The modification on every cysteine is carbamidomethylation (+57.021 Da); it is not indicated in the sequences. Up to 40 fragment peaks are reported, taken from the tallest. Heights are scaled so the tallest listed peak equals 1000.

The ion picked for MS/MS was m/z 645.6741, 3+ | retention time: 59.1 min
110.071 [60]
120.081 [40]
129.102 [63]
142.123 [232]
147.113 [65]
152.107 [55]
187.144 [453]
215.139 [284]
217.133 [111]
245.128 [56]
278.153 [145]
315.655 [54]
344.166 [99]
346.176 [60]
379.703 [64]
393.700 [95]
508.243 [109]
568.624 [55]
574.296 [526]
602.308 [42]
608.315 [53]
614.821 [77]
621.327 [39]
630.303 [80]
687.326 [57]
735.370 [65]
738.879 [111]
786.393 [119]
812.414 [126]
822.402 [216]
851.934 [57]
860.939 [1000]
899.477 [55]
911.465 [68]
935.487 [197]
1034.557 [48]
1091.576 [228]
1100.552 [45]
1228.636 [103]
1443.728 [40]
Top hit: ITPFTFHGVISNITEMK - 0.99
PTMs: none | Calculated mass: 1933.9972 Da | Error: +1.7 ppm | Bonds covered: 14 of 16 | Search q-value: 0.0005 | Protein match: Zinc finger protein sdc-3 (sdc-3, P34706) | Protein's organism: Caenorhabditis elegans | Order not fixed by the main ion series: T5-F6, T14-E15
Explained peaks:
110.071 [60] "imm. H"
120.081 [40] "imm. F"
129.102 [63] "y1-H2O"
142.123 [232] "n/a"
147.113 [65] "y1"
152.107 [55] "n/a"
187.144 [453] "a2"
215.139 [284] "b2"
217.133 [111] "int(PF-CO)"
245.128 [56] "int(PF)"
278.153 [145] "y2"
315.655 [54] "n/a"
344.166 [99] "n/a"
346.176 [60] "int(TPF)"
379.703 [64] "n/a"
393.700 [95] "n/a"
508.243 [109] "y4"
568.624 [55] "n/a"
574.296 [526] "y15 3+"
602.308 [42] "n/a"
608.315 [53] "n/a"
614.821 [77] "y11 2+"
621.327 [39] "y5"
630.303 [80] "int(PFTFH)"
687.326 [57] "int(PFTFHG)"
735.370 [65] "y6"
738.879 [111] "y13 2+"
786.393 [119] "n/a"
812.414 [126] "y14 2+"
822.402 [216] "y7"
851.934 [57] "y15-H2O 2+"
860.939 [1000] "y15 2+"
899.477 [55] "n/a"
911.465 [68] "y16 2+"
935.487 [197] "y8"
1034.557 [48] "y9"
1091.576 [228] "y10"
1100.552 [45] "n/a"
1228.636 [103] "y11"
1443.728 [40] "n/a"

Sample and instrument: The biological source of the sample is Caenorhabditis elegans. Experimental condition: treatment: BS3 cross-linking; dose: 0.5 mM BS3; extract: in-gel trypsin digest of cross-linked bands. The enzyme used for digestion was trypsin. MS/MS acquired on Orbitrap Ascend.